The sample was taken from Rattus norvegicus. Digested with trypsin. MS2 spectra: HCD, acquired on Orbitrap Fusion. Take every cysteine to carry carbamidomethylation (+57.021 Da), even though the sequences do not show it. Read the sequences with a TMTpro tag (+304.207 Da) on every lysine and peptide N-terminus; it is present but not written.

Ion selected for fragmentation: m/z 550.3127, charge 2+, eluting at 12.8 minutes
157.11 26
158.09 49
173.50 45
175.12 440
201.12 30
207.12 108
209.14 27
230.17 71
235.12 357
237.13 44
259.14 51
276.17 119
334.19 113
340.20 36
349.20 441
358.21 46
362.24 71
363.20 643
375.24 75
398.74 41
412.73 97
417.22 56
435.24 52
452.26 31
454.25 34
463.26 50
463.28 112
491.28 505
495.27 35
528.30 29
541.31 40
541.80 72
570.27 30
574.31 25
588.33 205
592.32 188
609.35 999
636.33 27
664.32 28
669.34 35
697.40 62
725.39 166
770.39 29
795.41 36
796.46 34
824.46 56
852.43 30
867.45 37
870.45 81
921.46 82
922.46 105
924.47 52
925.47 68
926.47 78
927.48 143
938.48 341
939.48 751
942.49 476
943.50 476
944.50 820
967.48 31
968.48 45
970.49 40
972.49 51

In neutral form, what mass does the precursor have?
It comes to 1098.611 Da, via (m/z − 1.00728) × 2.

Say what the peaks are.
157.11 -> y1-H2O+; 158.09 -> y1-NH3+; 175.12 -> y1+; 201.12 -> int(VT); 207.12 -> int(PH-CO); 209.14 -> int(HV-CO); 235.12 -> int(PH); 237.13 -> int(HV); 259.14 -> y2-NH3+; 276.17 -> y2+; 334.19 -> int(PHV); 358.21 -> y3-NH3+; 362.24 -> b1+; 363.20 -> b4++; 375.24 -> y3+; 412.73 -> b5++; 435.24 -> int(PHVT); 454.25 -> b6-H2O++; 463.26 -> b6++; 463.28 -> a2+; 491.28 -> b2+; 495.27 -> y4-NH3+; 541.31 -> prec-H2O++; 541.80 -> prec-NH3++; 588.33 -> b3+; 592.32 -> y5-NH3+; 609.35 -> y5+; 697.40 -> a4+; 725.39 -> b4+; 796.46 -> a5+; 824.46 -> b5+

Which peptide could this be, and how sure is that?
  GEPHVTR [0.99]

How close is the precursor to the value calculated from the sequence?
m/z (calc) = 550.3126; error = +0.2 ppm.

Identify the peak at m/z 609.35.
Identity of m/z 609.35: y5+ - the last 5 residues (PHVTR), charge 1+.

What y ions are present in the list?
y1, y2, y3 and y5.

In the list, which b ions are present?
b1, b2, b3, b4, b5 and b6.